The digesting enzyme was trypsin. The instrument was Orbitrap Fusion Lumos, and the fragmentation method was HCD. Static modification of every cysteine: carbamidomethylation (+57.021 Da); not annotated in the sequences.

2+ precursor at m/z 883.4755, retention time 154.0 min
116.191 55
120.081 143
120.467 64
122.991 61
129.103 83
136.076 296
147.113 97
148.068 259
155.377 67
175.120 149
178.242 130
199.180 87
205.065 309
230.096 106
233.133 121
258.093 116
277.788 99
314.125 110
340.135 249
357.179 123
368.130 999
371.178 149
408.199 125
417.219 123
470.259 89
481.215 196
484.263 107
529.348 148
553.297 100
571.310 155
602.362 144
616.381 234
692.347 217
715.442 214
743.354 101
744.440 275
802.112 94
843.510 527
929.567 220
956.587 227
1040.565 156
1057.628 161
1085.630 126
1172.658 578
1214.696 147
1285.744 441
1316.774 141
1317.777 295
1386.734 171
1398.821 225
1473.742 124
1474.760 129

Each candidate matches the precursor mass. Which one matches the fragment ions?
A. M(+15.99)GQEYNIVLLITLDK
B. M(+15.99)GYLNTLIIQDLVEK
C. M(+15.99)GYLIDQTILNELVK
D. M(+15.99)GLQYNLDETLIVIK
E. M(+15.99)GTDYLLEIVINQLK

The answer is C, M(+15.99)GYLIDQTILNELVK.

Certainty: 99%
Labelled peaks: 129.10 (y1-H2O), 136.08 (imm Y), 147.11 (y1), 205.07 (b2), 340.14 (a3), 357.18 (internal IDQ), 368.13 (b3), 481.22 (b4), 602.36 (y5), 715.44 (y6), 929.57 (y8), 1057.63 (y9), 1172.66 (y10), 1285.74 (y11), 1398.82 (y12)
Likely co-fragmented peptide: M(+15.99)IFGQVPCLLSGDEEIVQSGAIIR/3 at m/z 883.45, with 175.12 (y1), 408.20 (b3), 529.35 (y5), 616.38 (y6), 692.35 (b6), 744.44 (y7), 843.51 (y8), 956.59 (y9), 1085.63 (y10), 1386.73 (y13)